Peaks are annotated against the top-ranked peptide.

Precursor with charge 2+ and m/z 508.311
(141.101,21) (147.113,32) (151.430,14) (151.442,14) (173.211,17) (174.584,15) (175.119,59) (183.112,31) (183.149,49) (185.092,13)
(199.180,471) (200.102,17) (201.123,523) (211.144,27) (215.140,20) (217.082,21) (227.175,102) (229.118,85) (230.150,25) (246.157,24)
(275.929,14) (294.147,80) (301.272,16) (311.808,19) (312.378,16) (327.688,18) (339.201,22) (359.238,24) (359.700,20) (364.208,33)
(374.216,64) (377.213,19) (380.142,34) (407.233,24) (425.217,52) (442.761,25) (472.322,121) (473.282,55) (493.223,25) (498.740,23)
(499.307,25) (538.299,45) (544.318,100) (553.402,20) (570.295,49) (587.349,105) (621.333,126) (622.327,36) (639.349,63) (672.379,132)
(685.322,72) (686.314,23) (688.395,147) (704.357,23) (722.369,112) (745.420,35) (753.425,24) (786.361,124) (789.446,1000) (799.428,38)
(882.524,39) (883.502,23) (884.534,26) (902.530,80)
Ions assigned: y7 789.45; DL-28 internal 201.12; a2 199.18; y6 688.40; y4 472.32; y5 587.35; b2 227.18; DL internal 229.12; y8 902.53; y1 175.12; y8-18 884.53; y8-18^2 442.76; parent-18^2 499.31; y2 246.16; y3 359.24; TD internal 217.08; IT internal 215.14
Proposed sequence: LITTDLLAR (99%)
Modified residues: none; Chemical formula: C45H82N12O14; Matched intensity: 60%; Bonds covered: 8 of 8; Measured neutral mass: 1014.607 Da; Cleavage: one end was not made by the enzyme; Stretches of unproven order: none

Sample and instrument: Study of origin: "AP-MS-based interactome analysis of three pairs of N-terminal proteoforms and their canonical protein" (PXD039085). The sample was obtained from Homo sapiens. Recorded for this sample: strain: HEK293T; material: cells (anti-FLAG pull-down from lysate); treatment: bait EIF4A1-FLAG canonical (full-length). The peptides come from proteins digested with trypsin. Fragmentation was carried out by HCD, with Q Exactive HF as the instrument.